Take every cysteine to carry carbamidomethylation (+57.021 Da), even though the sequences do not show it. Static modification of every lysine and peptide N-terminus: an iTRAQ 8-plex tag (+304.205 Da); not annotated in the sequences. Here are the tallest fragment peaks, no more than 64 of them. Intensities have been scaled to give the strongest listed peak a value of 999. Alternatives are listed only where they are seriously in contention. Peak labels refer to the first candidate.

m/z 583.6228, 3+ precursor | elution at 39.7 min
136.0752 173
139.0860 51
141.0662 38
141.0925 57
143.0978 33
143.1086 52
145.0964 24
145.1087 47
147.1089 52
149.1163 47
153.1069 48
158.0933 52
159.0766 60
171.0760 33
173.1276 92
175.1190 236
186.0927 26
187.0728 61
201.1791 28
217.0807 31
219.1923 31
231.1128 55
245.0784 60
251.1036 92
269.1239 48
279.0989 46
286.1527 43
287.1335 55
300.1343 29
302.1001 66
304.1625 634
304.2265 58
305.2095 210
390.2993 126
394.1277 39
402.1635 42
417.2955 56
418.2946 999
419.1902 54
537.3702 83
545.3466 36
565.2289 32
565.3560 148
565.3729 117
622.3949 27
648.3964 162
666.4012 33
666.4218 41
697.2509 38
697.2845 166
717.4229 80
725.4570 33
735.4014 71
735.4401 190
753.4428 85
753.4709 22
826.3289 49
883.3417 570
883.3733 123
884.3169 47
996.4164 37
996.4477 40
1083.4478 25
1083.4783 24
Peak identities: y1 +R 175.12, y2 +E 304.16, y3 +D 419.19, y5 +DY 697.28, y6 +E 826.33, y7 +G 883.34, y8 +I 996.42, y9 +S 1083.45, b1 +I 418.29, b2 +F 565.37, b3 +T 666.42, b4 +S 753.44, y1-NH3 158.09, y2-H2O 286.15, y2-NH3 287.13, y3-NH3 402.16, y4-NH3 565.23, b3-H2O 648.40, b4-H2O 735.44, a1 390.30, a2 537.37, int. GE-CO 159.08, int. GE 187.07, int. ED-CO 217.08, int. ED 245.08, int. DY-CO 251.10, int. DY 279.10, int. GED 302.10, int. DYD 394.13, Y immonium 136.08
Peptide: IFTSIGEDYDER
Chance of being right: 0.99
PTMs: only the fixed ones; Formula: C70[13C]7H117N18[15N]O27; Explained intensity: 71%; Bonds covered: 10 of 11; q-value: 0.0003; Protein: Prohibitin (PHB, A8WA76); Position in protein: 106-117

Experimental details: The sample was sourced from Felis catus. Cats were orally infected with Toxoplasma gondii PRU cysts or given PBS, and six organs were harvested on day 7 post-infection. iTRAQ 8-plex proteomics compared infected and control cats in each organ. The sample: time: 7 days post-infection. Protein cleavage by trypsin. The instrument used was TripleTOF 5600.